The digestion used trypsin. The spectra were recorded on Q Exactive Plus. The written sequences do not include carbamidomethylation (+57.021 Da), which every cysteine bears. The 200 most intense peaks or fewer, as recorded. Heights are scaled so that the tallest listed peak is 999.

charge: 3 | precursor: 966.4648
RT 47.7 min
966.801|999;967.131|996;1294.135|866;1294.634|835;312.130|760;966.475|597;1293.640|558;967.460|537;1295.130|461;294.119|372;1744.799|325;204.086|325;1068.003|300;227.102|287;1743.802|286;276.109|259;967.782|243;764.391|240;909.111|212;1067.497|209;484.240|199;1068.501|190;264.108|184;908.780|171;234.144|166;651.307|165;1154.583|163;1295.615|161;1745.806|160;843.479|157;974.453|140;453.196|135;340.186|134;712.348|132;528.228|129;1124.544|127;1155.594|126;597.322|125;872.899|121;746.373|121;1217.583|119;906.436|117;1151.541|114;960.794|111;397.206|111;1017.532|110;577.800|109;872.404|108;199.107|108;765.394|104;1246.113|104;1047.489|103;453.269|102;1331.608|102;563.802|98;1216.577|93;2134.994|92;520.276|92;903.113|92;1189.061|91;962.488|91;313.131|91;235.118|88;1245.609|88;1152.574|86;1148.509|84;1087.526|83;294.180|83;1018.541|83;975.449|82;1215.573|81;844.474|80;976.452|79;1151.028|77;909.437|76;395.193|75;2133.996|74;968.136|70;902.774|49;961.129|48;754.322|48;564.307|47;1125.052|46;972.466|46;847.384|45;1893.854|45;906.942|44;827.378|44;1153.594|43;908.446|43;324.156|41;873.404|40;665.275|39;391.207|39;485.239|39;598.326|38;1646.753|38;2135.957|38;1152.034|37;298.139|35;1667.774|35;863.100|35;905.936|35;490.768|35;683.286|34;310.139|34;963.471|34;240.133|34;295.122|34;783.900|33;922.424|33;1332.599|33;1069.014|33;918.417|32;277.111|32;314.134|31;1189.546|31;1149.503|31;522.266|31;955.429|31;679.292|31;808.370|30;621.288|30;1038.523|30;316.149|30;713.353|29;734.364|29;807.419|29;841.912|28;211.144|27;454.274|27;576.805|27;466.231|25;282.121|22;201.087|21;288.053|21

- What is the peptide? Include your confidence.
  SSHPIEIPVGHPSEVDEIFDDISYSK (0.99)

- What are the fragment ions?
  1294.135 is y23^2 iso1, 1294.634 is y23^2 iso2, 312.130 is b3, 1293.640 is y23^2, 1295.130 is y23^2 iso3, 294.119 is b3-H2O, 1744.799 is y15 iso1, 1068.003 is y19^2 iso1, 1743.802 is y15, 764.391 is b7, 1067.497 is y19^2, 484.240 is y4, 1068.501 is y19^2 iso2, 234.144 is y2, 651.307 is b6, 1154.583 is b11, 1745.806 is y15 iso2, 974.453 is y8, 340.186 is int. PIE, 712.348 is y6, 528.228 is int. PSEVD, 1155.594 is b11 iso1, 597.322 is y5, 872.899 is y15^2 iso1, 746.373 is b7-H2O, 1217.583 is y10 iso1, 960.794 is precursor-NH3^3, 397.206 is y3, 1017.532 is b10, 577.800 is b11^2, 872.404 is y15^2, 199.107 is y3^2, 765.394 is b7 iso1, 453.269 is int. PIEI, 1331.608 is y11, 1216.577 is y10, 2134.994 is y19 iso1, 962.488 is b18^2, 313.131 is b3 iso1, 235.118 is int. HP, 1087.526 is y9, 1018.541 is b10 iso1, 975.449 is y8 iso1, 976.452 is y8 iso2, 1151.028 is b21^2, 2133.996 is y19, 961.129 is precursor-NH3^3 iso1, 827.378 is y7, 908.446 is y24^3, 873.404 is y15^2 iso2, 391.207 is int. PVGH, 485.239 is y4 iso1, 598.326 is y5 iso1, 1646.753 is y14, 298.139 is int. SEV-H2O, 905.936 is b17^2, 295.122 is b3-H2O iso1, 783.900 is b15^2, 314.134 is int. PSE, 522.266 is b5, 316.149 is int. SEV, 713.353 is y6 iso1, 734.364 is b14^2, 211.144 is int. PI, 454.274 is int. PIEI iso1, 466.231 is y4-H2O